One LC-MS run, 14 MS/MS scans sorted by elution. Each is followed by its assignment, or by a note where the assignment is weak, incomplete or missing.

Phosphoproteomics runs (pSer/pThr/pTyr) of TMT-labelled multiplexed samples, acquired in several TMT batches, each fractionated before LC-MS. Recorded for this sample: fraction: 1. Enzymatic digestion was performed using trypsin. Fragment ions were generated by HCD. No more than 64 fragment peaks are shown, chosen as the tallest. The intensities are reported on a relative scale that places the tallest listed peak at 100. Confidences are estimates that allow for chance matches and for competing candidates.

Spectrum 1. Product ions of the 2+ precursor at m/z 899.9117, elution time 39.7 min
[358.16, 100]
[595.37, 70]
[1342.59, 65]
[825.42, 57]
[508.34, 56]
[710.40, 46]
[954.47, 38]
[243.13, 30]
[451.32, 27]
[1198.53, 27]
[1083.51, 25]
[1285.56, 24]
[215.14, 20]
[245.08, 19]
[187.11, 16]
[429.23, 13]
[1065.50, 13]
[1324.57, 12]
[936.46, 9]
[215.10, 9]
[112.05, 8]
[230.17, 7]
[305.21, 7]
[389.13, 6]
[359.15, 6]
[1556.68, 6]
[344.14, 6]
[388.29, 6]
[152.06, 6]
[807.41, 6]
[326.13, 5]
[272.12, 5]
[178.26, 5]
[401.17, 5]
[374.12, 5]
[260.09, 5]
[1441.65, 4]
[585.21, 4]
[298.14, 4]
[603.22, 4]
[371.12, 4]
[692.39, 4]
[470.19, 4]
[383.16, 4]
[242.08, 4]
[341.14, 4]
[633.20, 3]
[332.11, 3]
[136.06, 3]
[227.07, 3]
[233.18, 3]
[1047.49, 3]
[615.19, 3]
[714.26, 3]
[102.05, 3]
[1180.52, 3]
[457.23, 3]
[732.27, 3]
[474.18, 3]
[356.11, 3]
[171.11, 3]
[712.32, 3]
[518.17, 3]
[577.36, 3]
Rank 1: IEDVGSDEEDDSGK[+304.2071], 99%
Measured neutral mass: 1797.809 Da
Fragment matches: 102.05 imm E, 187.11 int. DV-CO, 215.10 int. DV, 215.14 a2, 227.07 int. ED-H2O, 242.08 int. GSD-H2O, 243.13 b2, 245.08 int. ED, 260.09 int. GSD, 272.12 int. DVG, 305.21 whole tag, 326.13 int. EDV-H2O, 332.11 int. SDE, 344.14 int. EDV, 356.11 int. DEE-H2O, 358.16 b3, 359.15 int. DVGS, 374.12 int. DEE, 389.13 int. GSDE, 401.17 int. EDVG, 429.23 a4, 451.32 y1, 457.23 b4, 508.34 y2, 577.36 y3-H2O, 595.37 y3, 692.39 y4-H2O, 710.40 y4, 712.32 y11-H2O++, 807.41 y5-H2O, 825.42 y5, 936.46 y6-H2O, 954.47 y6, 1065.50 y7-H2O, 1083.51 y7, 1180.52 y8-H2O, 1198.53 y8, 1285.56 y9, 1324.57 y10-H2O, 1342.59 y10, 1441.65 y11, 1556.68 y12

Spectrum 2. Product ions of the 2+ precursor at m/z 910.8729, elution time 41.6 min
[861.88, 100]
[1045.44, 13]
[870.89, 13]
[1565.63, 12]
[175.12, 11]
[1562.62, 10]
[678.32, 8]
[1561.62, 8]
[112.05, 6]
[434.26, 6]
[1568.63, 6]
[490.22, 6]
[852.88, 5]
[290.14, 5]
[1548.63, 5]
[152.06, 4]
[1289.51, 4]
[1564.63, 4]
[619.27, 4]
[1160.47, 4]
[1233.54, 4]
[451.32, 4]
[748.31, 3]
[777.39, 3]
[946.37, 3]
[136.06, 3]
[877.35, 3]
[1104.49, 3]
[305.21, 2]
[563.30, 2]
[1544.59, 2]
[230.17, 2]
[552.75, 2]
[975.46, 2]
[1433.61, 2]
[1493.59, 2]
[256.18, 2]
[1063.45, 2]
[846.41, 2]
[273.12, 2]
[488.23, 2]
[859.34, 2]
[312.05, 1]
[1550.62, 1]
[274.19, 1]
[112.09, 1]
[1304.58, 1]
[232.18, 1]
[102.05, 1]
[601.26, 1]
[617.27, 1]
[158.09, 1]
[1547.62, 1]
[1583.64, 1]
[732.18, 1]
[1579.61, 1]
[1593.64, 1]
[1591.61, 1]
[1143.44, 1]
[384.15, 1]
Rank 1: [+304.2071]-EEDVS[+79.9663]EEEAEDR, 99%
Measured neutral mass: 1819.731 Da | Termini: one end was not made by the enzyme
Fragment matches: 102.05 imm E, 112.09 imm R-NH3, 158.09 y1-NH3, 175.12 y1, 273.12 y2-NH3, 290.14 y2, 305.21 whole tag, 434.26 b1, 490.22 y4, 563.30 b2, 601.26 y5-H2O, 619.27 y5, 678.32 b3, 748.31 y6, 777.39 b4, 846.41 b5-H3PO4, 859.34 y7-H2O, 861.88 parent-H3PO4++, 877.35 y7, 946.37 y8-H3PO4, 975.46 b6-H3PO4, 1045.44 y9-H3PO4, 1104.49 b7-H3PO4, 1160.47 y10-H3PO4, 1233.54 b8-H3PO4, 1289.51 y11-H3PO4, 1304.58 b9-H3PO4, 1433.61 b10-H3PO4, 1548.63 b11-H3PO4

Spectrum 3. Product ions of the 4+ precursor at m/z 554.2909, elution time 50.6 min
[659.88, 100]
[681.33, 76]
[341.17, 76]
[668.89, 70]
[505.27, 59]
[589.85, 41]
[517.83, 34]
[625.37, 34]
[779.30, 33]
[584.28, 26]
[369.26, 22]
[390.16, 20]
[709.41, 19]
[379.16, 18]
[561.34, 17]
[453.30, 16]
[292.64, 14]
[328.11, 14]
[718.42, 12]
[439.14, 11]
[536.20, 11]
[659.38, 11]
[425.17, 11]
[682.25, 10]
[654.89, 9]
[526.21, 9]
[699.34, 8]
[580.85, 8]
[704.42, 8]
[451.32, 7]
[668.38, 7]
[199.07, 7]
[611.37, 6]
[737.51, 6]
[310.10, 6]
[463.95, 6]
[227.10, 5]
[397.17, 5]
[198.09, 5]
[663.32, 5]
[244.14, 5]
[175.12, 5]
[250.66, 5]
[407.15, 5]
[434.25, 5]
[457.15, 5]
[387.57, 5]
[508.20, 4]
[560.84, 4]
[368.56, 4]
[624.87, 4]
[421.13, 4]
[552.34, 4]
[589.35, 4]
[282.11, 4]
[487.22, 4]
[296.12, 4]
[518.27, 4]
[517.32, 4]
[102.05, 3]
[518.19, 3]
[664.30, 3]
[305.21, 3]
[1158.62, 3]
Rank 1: [+304.2071]-K[+304.2071]PAESGASVPPQDS[+79.9663]R, 98%
Measured neutral mass: 2213.134 Da
Fragment matches: 102.05 imm E, 175.12 y1, 244.14 y2-H3PO4, 292.64 y5-H3PO4++, 305.21 whole tag, 341.17 y6-H3PO4++, 369.26 b1++, 390.16 y6++, 453.30 b3++, 487.22 y4-H3PO4, 517.83 b4++, 552.34 b5-H2O++, 561.34 b5++, 580.85 b6-H2O++, 584.28 y5-H3PO4, 589.85 b6++, 625.37 b7++, 659.88 b8-H2O++, 668.89 b8++, 681.33 y6-H3PO4, 682.25 y5, 709.41 b9-H2O++, 718.42 b9++, 737.51 b1, 779.30 y6

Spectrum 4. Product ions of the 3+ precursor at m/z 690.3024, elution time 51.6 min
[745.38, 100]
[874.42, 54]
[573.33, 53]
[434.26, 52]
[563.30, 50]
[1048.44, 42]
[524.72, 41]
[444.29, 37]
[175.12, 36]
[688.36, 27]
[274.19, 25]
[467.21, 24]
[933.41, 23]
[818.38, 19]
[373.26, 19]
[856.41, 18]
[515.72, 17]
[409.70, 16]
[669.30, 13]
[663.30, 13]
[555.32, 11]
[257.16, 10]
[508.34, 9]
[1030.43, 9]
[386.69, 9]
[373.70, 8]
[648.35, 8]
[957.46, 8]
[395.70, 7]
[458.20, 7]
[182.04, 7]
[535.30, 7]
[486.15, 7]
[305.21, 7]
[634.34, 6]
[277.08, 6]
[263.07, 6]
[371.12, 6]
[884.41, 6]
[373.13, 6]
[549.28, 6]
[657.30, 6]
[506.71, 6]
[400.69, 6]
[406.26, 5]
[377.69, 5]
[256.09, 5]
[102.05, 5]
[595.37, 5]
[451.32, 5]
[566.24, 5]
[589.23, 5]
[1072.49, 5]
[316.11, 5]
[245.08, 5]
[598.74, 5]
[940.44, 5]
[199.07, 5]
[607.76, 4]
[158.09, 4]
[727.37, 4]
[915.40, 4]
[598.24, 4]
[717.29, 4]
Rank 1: [+304.2071]-EEAS[-18.0106]DDDM[+15.9949]EGDEAVVR, 80%; alternatively [+304.2071]-EEASD[-18.0106]DDM[+15.9949]EGDEAVVR, 5%
The fragments leave the site open.
Measured neutral mass: 2067.885 Da
Fragment matches (best match): 102.05 imm E, 158.09 y1-NH3, 175.12 y1, 245.08 int. DE, 256.09 int. AS[-18.0106]D, 257.16 y2-NH3, 263.07 int. DM[+15.9949], 274.19 y2, 277.08 int. M[+15.9949]E, 305.21 whole tag, 316.11 int. DEA, 371.12 int. AS[-18.0106]DD, 373.13 int. GDEA, 373.26 y3, 406.26 a1, 434.26 b1, 444.29 y4, 535.30 a2, 555.32 y5-H2O, 563.30 b2, 573.33 y5, 634.34 b3, 688.36 y6, 727.37 y7-H2O, 745.38 y7, 818.38 b5, 856.41 y8-H2O, 874.42 y8, 915.40 b6-H2O, 933.41 b6, 957.46 y9-CH4SO, 1030.43 b7-H2O, 1048.44 b7, 1072.49 y10-CH4SO

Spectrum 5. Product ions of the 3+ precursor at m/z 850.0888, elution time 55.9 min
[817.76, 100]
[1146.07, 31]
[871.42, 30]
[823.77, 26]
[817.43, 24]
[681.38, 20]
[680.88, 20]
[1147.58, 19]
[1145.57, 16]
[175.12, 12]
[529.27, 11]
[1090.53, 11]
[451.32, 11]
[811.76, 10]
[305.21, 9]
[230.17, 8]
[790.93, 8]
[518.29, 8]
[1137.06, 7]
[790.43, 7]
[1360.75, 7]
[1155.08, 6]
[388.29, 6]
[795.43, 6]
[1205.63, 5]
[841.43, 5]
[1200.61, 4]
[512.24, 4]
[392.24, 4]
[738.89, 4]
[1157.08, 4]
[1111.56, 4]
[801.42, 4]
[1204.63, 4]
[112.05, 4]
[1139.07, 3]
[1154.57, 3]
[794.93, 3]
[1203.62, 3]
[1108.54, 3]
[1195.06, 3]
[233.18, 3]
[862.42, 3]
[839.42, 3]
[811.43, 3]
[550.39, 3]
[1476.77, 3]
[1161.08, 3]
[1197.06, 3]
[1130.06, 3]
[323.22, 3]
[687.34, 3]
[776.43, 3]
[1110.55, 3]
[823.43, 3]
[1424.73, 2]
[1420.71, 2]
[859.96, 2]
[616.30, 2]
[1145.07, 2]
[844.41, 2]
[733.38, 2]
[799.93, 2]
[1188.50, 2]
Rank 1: [+304.2071]-SGS[+79.9663]SQELDGK[+304.2071]PSASPQER, 75%; alternatively [+304.2071]-SGSS[+79.9663]QELDGK[+304.2071]PSASPQER, 15%
The fragments leave the site open.
Measured neutral mass: 2547.245 Da
Fragment matches (best match): 175.12 y1, 305.21 whole tag, 392.24 b1, 512.24 y4-NH3, 518.29 b3-H3PO4, 529.27 y4, 616.30 y5, 680.88 y10++, 681.38 y10++ isotope, 687.34 y6, 733.38 b5-H3PO4, 790.43 b10-H3PO4++, 790.93 b10-H3PO4++ isotope, 794.93 y12++, 795.43 y12++ isotope, 817.43 parent-H3PO4+++, 839.42 b10++, 844.41 parent-NH3+++, 862.42 b6-H3PO4, 871.42 y8, 1090.53 b8-H3PO4, 1188.50 b8, 1360.75 y10

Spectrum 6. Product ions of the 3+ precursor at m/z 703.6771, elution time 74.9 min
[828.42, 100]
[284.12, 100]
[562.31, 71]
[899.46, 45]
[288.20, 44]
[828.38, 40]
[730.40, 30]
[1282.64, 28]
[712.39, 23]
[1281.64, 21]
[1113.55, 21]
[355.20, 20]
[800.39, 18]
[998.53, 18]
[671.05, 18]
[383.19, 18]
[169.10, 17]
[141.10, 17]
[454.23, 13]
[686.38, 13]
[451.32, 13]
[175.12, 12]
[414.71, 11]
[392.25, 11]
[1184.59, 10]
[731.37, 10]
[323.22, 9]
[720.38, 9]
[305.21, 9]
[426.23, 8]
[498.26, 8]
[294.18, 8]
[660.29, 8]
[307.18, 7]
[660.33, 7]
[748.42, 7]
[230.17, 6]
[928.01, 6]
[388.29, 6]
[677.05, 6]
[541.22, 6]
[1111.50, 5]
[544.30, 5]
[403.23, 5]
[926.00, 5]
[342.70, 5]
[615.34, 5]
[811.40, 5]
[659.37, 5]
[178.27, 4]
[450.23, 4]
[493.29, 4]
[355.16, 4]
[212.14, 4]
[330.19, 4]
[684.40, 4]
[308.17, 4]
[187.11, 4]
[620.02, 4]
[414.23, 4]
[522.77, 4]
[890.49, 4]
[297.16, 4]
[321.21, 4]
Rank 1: [+304.2071]-STS[+79.9663]PAPADVAPAQEDLR, 98%
Measured neutral mass: 2108.009 Da
Fragment matches: 141.10 int. PA-CO, 169.10 int. PA, 175.12 y1, 284.12 int. PAD, 288.20 y2, 297.16 int. PAQ, 305.21 whole tag, 355.16 int. APAD, 383.19 int. PADV, 392.25 b1, 403.23 y3, 414.71 y7++, 450.23 y8++, 454.23 int. PADVA, 493.29 b2, 541.22 int. PAQED, 562.31 b3-H3PO4, 659.37 b4-H3PO4, 660.29 b3, 660.33 y5, 730.40 b5-H3PO4, 731.37 y6, 800.39 a5, 811.40 y7-NH3, 828.38 b5, 828.42 y7, 899.46 y8, 998.53 y9, 1111.50 b8, 1113.55 y10, 1184.59 y11, 1281.64 y12, 1282.64 y12 isotope

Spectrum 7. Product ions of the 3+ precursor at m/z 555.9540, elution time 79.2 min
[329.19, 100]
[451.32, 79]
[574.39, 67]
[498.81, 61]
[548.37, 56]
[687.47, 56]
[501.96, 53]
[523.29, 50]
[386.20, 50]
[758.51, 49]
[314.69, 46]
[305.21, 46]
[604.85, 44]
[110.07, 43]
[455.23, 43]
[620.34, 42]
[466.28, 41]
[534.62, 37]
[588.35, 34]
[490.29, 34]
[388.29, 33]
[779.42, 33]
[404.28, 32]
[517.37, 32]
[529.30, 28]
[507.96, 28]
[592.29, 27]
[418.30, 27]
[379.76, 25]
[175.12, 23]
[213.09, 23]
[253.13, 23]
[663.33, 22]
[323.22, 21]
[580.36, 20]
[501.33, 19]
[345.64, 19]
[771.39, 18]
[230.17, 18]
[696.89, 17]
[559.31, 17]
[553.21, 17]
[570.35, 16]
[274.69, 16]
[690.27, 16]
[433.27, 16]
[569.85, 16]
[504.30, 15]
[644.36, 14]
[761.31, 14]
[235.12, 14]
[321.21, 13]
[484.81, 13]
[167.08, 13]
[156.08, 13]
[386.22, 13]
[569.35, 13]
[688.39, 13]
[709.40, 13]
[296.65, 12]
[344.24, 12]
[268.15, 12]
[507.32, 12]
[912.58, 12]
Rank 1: [+304.2071]-LVGLAM[+15.9949]AHGS[+79.9663]PGR, 99%
Measured neutral mass: 1664.840 Da
Fragment matches: 110.07 imm H, 175.12 y1, 296.65 y6-H3PO4++, 305.21 whole tag, 329.19 y3, 345.64 y6++, 418.30 b1, 455.23 y5-H3PO4, 517.37 b2, 523.29 parent-H3PO4+++, 534.62 parent-CH4SO+++, 553.21 y5, 574.39 b3, 592.29 y6-H3PO4, 620.34 b10-H3PO4++, 663.33 y7-H3PO4, 687.47 b4, 690.27 y6, 758.51 b5, 761.31 y7, 912.58 b7-CH4SO

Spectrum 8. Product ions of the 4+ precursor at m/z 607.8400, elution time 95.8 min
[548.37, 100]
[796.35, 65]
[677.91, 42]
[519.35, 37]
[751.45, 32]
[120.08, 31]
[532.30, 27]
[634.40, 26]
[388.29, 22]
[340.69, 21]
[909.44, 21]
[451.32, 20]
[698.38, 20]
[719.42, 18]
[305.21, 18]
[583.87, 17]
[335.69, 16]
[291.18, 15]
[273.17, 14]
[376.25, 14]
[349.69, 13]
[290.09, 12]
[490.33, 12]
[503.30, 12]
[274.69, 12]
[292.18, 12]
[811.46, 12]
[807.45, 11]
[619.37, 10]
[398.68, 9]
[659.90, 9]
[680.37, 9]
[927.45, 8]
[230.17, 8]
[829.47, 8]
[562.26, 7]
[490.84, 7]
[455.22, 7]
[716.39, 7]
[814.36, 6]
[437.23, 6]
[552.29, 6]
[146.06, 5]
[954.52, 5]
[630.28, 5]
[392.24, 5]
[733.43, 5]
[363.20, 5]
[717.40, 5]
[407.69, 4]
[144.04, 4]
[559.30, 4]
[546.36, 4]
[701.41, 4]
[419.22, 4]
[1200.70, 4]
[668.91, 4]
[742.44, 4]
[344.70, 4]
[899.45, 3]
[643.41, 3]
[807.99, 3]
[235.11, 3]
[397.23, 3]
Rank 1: [+304.2071]-ASS[+79.9663]PSLFSTEGK[+304.2071]PK[+304.2071], 80%; alternatively [+304.2071]-AS[+79.9663]SPSLFSTEGK[+304.2071]PK[+304.2071], 20%
The fragments leave the site open.
Measured neutral mass: 2427.331 Da
Fragment matches (best match): 120.08 imm F, 235.11 int. FS, 274.69 y2++, 305.21 whole tag, 376.25 b1, 451.32 y1, 490.33 int. GK[+304.2071], 490.84 y3++, 519.35 y4++, 532.30 b3-H3PO4, 548.37 y2, 583.87 y5++, 619.37 int. EGK[+304.2071], 630.28 b3, 634.40 y6++, 668.91 y7-H2O++, 677.91 y7++, 716.39 b5-H3PO4, 742.44 y8-H2O++, 751.45 y8++, 796.35 b5-H2O, 807.99 y9++, 814.36 b5, 829.47 b6-H3PO4, 899.45 a6, 909.44 b6-H2O, 927.45 b6

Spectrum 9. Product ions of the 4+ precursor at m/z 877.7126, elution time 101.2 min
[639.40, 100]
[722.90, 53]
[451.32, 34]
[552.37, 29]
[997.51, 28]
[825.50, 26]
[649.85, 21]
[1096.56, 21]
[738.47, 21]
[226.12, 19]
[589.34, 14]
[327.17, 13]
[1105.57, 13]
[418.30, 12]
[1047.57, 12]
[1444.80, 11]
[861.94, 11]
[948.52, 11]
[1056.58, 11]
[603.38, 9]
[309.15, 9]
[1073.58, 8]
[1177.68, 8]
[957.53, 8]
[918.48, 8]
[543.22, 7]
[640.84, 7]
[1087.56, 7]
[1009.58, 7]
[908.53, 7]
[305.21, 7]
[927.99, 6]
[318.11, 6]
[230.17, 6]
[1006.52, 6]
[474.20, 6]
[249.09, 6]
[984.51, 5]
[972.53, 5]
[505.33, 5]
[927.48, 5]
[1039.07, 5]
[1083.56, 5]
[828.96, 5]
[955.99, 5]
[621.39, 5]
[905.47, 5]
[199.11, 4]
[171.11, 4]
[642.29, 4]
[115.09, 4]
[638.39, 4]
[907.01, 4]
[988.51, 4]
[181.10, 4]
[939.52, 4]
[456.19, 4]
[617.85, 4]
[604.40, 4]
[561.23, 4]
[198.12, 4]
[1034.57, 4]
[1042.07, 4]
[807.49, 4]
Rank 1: [+304.2071]-LSVGSVSSRPST[+79.9663]PTLGTPTPQTM[+15.9949]SVSTK[+304.2071], 70%; alternatively [+304.2071]-LSVGSVSSRPS[+79.9663]TPTLGTPTPQTM[+15.9949]SVSTK[+304.2071], 25%
The fragments leave the site open.
Measured neutral mass: 3506.821 Da
Fragment matches (best match): 171.11 int. LG, 181.10 int. PT-H2O, 198.12 int. PQ-CO, 199.11 int. PT, 226.12 int. PQ, 249.09 int. TM[+15.9949], 305.21 whole tag, 309.15 int. TPQ-H2O, 327.17 int. TPQ, 418.30 b1, 451.32 y1, 474.20 int. PQTM[+15.9949], 505.33 b2, 552.37 y2, 561.23 int. PQTM[+15.9949]S, 589.34 b9++, 604.40 b3, 617.85 y9-CH4SO++, 621.39 y3-H2O, 639.40 y3, 640.84 y9-H2O++, 649.85 y9++, 722.90 b12-H3PO4++, 738.47 y4, 807.49 y5-H2O, 825.50 y5, 861.94 b14-H2O++, 907.01 b16-H3PO4++, 908.53 y6-CH4SO, 918.48 b15-H2O++, 927.48 b15++, 927.99 b15++ isotope, 955.99 b16++, 957.53 b17-H3PO4++, 972.53 y6, 997.51 b17-H2O++, 1006.52 b17++, 1009.58 y7-CH4SO, 1056.58 b19-H3PO4++, 1073.58 y7, 1096.56 b19-H2O++, 1105.57 b19++, 1177.68 b9, 1444.80 b12-H3PO4

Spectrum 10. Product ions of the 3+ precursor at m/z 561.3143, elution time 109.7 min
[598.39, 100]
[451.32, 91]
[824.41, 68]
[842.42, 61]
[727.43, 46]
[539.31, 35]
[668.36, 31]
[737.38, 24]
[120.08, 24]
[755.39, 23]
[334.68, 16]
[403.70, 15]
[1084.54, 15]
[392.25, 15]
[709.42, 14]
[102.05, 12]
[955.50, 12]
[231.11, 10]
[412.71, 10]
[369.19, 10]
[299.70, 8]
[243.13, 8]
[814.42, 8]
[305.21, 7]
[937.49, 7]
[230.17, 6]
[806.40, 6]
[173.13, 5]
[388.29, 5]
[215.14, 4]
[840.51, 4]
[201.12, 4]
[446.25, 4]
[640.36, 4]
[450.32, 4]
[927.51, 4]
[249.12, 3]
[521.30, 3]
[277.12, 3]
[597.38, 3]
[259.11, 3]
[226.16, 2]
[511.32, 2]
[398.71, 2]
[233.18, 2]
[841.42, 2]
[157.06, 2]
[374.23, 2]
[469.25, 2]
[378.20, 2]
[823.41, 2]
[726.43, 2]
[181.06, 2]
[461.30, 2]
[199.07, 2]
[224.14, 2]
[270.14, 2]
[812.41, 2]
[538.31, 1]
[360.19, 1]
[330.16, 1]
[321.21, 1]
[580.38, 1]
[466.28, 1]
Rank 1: [+304.2071]-SFESSLEFK[+304.2071], 99%
Measured neutral mass: 1680.921 Da | Termini: one end was not made by the enzyme
Fragment matches: 102.05 imm E, 120.08 imm F, 173.13 int. SL-CO, 201.12 int. SL, 215.14 int. LE-CO, 226.16 y1++, 243.13 int. LE, 249.12 int. FE-CO, 259.11 int. FE-H2O, 277.12 int. FE, 299.70 y2++, 305.21 whole tag, 330.16 int. SLE, 392.25 b1, 451.32 y1, 511.32 a2, 521.30 b2-H2O, 539.31 b2, 580.38 y2-H2O, 598.39 y2, 640.36 a3, 668.36 b3, 709.42 y3-H2O, 727.43 y3, 737.38 b4-H2O, 755.39 b4, 814.42 a5, 824.41 b5-H2O, 840.51 y4, 842.42 b5, 927.51 a6, 937.49 b6-H2O, 955.50 b6, 1084.54 b7

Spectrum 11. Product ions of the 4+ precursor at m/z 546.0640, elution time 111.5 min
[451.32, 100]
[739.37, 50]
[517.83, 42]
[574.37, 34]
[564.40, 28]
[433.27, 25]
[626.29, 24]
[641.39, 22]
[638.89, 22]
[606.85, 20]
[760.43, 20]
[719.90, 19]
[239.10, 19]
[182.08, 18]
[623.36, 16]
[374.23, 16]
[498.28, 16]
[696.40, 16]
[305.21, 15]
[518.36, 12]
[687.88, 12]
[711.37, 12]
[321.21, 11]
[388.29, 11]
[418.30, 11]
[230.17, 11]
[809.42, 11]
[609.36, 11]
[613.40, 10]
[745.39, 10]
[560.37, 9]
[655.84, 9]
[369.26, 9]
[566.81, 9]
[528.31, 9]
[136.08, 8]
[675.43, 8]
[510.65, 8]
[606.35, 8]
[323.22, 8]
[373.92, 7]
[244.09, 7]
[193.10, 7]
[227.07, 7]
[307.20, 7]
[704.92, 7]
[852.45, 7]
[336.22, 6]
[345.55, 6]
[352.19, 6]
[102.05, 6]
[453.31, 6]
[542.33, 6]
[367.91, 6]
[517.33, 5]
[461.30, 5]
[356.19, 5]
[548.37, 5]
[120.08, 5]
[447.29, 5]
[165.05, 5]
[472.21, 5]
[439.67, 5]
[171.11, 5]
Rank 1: [+304.2071]-K[+304.2071]VS[+79.9663]EIEDQLK[+304.2071], 98%
Measured neutral mass: 2180.227 Da
Fragment matches: 102.05 imm E, 305.21 whole tag, 369.26 b1++, 451.32 y1, 453.31 b3-H3PO4++, 517.83 b4-H3PO4++, 564.40 y2, 566.81 b4++, 574.37 b5-H3PO4++, 623.36 b5++, 638.89 b6-H3PO4++, 675.43 y3-NH3, 687.88 b6++, 696.40 b7-H3PO4++, 745.39 b7++, 760.43 b8-H3PO4++, 809.42 b8++

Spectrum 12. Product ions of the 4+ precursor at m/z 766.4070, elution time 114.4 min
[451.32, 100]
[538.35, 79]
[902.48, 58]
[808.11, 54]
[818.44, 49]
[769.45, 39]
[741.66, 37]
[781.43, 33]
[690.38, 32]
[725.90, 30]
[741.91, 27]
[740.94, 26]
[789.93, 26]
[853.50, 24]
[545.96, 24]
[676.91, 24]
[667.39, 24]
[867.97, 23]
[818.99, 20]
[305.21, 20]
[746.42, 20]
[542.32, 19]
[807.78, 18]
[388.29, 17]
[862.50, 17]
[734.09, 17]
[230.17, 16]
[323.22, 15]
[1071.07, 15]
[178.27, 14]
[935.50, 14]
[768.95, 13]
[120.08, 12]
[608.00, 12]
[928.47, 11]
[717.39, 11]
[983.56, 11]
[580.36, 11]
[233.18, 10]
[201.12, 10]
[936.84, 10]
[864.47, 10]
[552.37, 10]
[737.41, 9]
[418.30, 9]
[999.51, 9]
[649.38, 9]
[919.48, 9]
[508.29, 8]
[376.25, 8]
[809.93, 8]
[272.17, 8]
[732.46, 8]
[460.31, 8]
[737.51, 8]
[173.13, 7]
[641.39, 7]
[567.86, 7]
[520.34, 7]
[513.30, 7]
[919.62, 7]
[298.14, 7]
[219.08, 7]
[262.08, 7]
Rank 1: [+304.2071]-K[+304.2071]LS[+79.9663]ASGFAQGVSIEAM[+15.9949]NESK[+304.2071], 90%; alternatively [+304.2071]-K[+304.2071]LSAS[+79.9663]GFAQGVSIEAM[+15.9949]NESK[+304.2071], 5%
The fragments leave the site open.
Measured neutral mass: 3061.599 Da
Fragment matches (best match): 120.08 imm F, 173.13 int. SI-CO, 201.12 int. SI, 219.08 int. AM[+15.9949], 262.08 int. M[+15.9949]N, 305.21 whole tag, 451.32 y1, 460.31 b3-H3PO4++, 520.34 y2-H2O, 538.35 y2, 567.86 b6-H3PO4++, 641.39 b7-H3PO4++, 649.38 y3-H2O, 667.39 y3, 676.91 b8-H3PO4++, 690.38 b7++, 717.39 b8-NH3++, 725.90 b8++, 737.51 b1, 740.94 b9-H3PO4++, 741.91 parent-H3PO4++++, 769.45 b10-H3PO4++, 781.43 y4, 789.93 b9++, 809.93 b10-NH3++, 818.44 b10++, 818.99 b11-H3PO4++, 862.50 b12-H3PO4++, 864.47 y5-CH4SO, 867.97 b11++, 902.48 b12-H2O++, 919.62 b3-H3PO4, 928.47 y5, 935.50 y6-CH4SO, 983.56 b14-H3PO4++, 999.51 y6

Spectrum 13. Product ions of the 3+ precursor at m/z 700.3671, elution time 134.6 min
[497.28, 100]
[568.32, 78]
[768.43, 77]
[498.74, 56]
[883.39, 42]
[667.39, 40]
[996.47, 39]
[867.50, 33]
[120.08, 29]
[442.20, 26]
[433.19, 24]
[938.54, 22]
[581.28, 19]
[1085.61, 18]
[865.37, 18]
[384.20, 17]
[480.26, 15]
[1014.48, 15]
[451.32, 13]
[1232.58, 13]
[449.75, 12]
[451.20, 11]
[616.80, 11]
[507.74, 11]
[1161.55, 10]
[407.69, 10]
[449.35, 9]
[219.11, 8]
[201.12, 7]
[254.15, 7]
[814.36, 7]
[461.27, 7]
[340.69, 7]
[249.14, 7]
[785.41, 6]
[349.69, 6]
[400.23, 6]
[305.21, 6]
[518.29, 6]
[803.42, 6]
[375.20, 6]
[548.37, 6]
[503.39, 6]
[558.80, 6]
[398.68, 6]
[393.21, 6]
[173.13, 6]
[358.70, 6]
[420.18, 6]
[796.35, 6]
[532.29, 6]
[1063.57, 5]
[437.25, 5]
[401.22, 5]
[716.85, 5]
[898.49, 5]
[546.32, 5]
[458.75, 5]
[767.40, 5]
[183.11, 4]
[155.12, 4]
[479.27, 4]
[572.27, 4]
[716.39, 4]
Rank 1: [+304.2071]-S[+79.9663]SGPTSLFAVTVAPPGAR, 55%; alternatively [+304.2071]-SS[+79.9663]GPTSLFAVTVAPPGAR, 45%
The fragments leave the site open.
Measured neutral mass: 2098.079 Da
Fragment matches (best match): 120.08 imm F, 173.13 int. SL-CO, 183.11 int. SL-H2O, 201.12 int. SL, 219.11 int. FA, 249.14 y5++, 305.21 whole tag, 400.23 y4, 461.27 b2-H3PO4, 480.26 y5-NH3, 497.28 y5, 518.29 b3-H3PO4, 568.32 y6, 667.39 y7, 716.39 b5-H3PO4, 768.43 y8, 796.35 b5-H2O, 803.42 b6-H3PO4, 814.36 b5, 867.50 y9, 883.39 b6-H2O, 938.54 y10, 996.47 b7-H2O, 1014.48 b7, 1063.57 b8-H3PO4, 1085.61 y11, 1161.55 b8, 1232.58 b9

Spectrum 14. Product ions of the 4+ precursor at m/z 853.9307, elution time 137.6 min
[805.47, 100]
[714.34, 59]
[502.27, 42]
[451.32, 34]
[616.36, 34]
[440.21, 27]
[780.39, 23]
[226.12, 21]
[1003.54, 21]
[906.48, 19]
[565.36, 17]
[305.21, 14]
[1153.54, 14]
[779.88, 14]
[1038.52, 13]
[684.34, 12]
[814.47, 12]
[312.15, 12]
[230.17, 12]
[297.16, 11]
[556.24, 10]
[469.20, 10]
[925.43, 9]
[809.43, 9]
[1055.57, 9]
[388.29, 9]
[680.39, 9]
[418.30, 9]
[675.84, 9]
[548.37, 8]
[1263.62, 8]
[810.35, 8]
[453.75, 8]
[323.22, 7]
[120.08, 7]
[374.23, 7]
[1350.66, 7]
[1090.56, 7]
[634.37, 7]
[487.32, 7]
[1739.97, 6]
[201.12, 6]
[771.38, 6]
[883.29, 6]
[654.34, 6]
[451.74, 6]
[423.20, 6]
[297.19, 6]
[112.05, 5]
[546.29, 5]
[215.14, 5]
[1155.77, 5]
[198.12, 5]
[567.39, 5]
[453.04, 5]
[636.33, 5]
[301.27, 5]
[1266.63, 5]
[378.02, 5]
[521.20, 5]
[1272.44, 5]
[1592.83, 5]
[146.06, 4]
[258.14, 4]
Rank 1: [+304.2071]-S[+79.9663]IEPGGIDITLSSSLPQAGDSPPEDNK[+304.2071], 98%
Measured neutral mass: 3411.694 Da
Fragment matches: 198.12 int. PQ-CO, 201.12 int. LS, 215.14 int. IT, 226.12 int. PQ, 297.16 int. PQA, 305.21 whole tag, 440.21 int. PGGID, 451.32 y1, 453.75 y5++, 469.20 int. PQAGD, 487.32 b2-H3PO4, 502.27 y6++, 556.24 int. PQAGDS, 565.36 y2, 616.36 b3-H3PO4, 680.39 y3, 714.34 b3, 779.88 y12++, 780.39 y12++ isotope, 809.43 y4, 906.48 y5, 925.43 b6, 1003.54 y6, 1038.52 b7, 1055.57 b8-H3PO4, 1090.56 y7, 1153.54 b8, 1266.63 b9